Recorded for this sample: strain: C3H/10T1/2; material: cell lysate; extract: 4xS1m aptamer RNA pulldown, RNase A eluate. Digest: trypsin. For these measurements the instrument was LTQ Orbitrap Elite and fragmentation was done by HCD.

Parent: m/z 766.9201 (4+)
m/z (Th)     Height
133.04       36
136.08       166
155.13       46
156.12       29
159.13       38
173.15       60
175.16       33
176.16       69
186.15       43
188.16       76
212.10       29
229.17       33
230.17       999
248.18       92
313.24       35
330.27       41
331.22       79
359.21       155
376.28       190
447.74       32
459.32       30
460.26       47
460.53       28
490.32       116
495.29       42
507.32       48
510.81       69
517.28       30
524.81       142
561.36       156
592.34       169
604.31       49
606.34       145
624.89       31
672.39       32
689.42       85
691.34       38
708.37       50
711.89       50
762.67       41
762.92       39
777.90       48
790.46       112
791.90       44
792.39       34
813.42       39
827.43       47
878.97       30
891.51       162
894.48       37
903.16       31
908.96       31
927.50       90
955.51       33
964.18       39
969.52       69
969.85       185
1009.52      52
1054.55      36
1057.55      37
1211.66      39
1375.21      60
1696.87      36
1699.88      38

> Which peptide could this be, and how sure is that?
- (tmt)-ETGSSK(tmt)YPNC(cam)AYK(tmt)TTQANK(tmt) (prob. 99%)

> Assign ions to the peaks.
376.28 y1+; 490.32 y2+; 561.36 y3+; 689.42 y4+; 790.46 y5+; 891.51 y6+; 624.89 y7++; 878.97 y11++; 927.50 y12++; 359.21 b1+; 460.26 b2+; 517.28 b3+; 604.31 b4+; 524.81 b6++; 1211.66 b7+; 606.34 b7++; 711.89 b9++; 791.90 b10++; 827.43 b11++; 908.96 b12++; 672.39 y4-NH3+; 331.22 a1+; 762.67 p-NH3++++; 212.10 PN internal; 459.32 K(tmt)T internal; 133.04 C(cam) immonium; 136.08 Y immonium; 230.17 tag ion; 762.92 p-NH3++++ 13C

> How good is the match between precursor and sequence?
theoretical_mz=766.9190; error=+1.4 ppm.

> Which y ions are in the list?
y1, y2, y3, y4, y5, y6, y7, y11 and y12.